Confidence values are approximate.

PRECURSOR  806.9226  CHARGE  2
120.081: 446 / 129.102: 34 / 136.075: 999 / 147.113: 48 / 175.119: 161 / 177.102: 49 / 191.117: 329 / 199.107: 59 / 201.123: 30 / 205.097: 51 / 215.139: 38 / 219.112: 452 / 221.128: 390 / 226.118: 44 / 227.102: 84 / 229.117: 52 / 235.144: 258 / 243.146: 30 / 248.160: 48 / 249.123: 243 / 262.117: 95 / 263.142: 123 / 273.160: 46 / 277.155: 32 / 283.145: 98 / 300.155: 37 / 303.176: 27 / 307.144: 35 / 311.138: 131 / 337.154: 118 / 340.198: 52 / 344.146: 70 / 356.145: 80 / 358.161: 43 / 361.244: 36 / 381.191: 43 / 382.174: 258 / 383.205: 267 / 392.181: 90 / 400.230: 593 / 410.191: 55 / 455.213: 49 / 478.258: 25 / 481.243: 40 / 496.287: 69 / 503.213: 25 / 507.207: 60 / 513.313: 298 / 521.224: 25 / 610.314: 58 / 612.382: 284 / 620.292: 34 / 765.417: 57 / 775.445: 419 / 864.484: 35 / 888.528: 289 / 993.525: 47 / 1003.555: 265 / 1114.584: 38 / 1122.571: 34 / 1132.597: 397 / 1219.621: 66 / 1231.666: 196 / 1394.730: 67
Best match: AFYVEDLYVLPGAR, probability 99%
Calculated monoisotopic mass: 1611.8297 Da; Mass error: +0.6 ppm; Backbone bonds with an ion: 11 of 13; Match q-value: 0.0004; Order not shown by the fragments: A1-F2, G12-A13
Fragment assignments:
imm(F)	120.081
imm(Y)	136.075
y1	175.119
a2	191.117
internal VE-CO	201.123
b2	219.112
internal PGA	226.118
internal VE	229.117
internal LY	277.155
internal FY-CO	283.145
y3	303.176
internal FY	311.138
internal VED	344.146
internal EDL	358.161
b3	382.174
y4-NH3	383.205
internal YVE	392.181
y4	400.230
b4	481.243
y5-NH3	496.287
internal YVED	507.207
y5	513.313
internal EDLY	521.224
y6	612.382
y7	775.445
y8	888.528
y9	1003.555
y10-H2O	1114.584
y10	1132.597
y11	1231.666
y12	1394.730

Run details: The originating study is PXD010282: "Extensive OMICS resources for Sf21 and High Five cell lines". Organisms in this study: Spodoptera frugiperda and Trichoplusia ni. Recorded for this sample: strain: Sf21; material: cells; extract: tryptic peptides, high pH reversed-phase prefractionated; method: MaxQuant Andromeda peak list, HCD FTMS. The proteins were cleaved with trypsin. The peak lists were processed by MaxQuant, which moves fragments of known charge to their 1+ m/z.